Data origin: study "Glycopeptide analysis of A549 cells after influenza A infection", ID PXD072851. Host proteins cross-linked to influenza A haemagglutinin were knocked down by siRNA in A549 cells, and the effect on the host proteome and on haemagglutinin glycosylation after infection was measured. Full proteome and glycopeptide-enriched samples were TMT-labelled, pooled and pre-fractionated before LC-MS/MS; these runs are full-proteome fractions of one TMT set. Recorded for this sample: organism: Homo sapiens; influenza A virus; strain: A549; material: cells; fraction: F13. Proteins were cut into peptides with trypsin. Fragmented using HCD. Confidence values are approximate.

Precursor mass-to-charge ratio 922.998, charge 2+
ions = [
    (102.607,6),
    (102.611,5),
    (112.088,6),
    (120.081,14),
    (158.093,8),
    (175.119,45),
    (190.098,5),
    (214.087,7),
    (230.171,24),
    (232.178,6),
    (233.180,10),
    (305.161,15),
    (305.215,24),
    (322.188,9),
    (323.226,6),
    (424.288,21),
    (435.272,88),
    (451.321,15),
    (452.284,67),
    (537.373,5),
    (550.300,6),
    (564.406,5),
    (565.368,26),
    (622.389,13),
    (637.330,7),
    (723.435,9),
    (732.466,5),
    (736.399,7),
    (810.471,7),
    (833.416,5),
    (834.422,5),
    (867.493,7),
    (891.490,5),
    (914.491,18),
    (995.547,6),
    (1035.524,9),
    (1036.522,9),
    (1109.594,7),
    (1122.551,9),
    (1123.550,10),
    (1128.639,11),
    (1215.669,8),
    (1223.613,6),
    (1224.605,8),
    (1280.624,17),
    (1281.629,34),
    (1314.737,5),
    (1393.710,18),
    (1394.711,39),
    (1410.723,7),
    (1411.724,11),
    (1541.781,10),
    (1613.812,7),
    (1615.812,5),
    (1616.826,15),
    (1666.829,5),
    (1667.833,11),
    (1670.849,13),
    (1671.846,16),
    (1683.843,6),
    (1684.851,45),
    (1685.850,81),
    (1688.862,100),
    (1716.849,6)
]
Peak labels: 175.119 y1 | 322.188 y2 | 435.272 y3 | 550.300 y4 | 637.330 y5 | 736.399 y6 | 1035.524 y9 | 1122.551 y10 | 1223.613 y11 | 1280.624 y12 | 1393.710 y13 | 452.284 b1 | 565.368 b2 | 622.389 b3 | 723.435 b4 | 810.471 b5 | 867.493 b6 | 995.547 b7 | 1109.594 b8 | 1410.723 b11 | 158.093 y1-17 | 305.161 y2-17 | 833.416 y7-17 | 424.288 a1 | 537.373 a2 | 914.491 precursor-17^2 | 112.088 R-17 immonium | 120.081 F immonium | 305.215 intact tag | 834.422 y7-17 isotope | 1036.522 y9 isotope | 1123.550 y10 isotope | 1411.724 b11 isotope
Candidates: {"[+304.2071]-FLGTSGQNVSDIFR": "99%"}
Chemical formula: C76[13C]7H130N20[15N]2O25; Theoretical neutral mass: 1843.9753 Da; Share of listed intensity explained: 50%; Backbone bonds with an ion: 13 of 13; Protein: DNA polymerase delta subunit 2 (POLD2, P49005); Location: 341-354; Species: Homo sapiens; Measured neutral mass: 1843.981 Da; Order taken from the database: none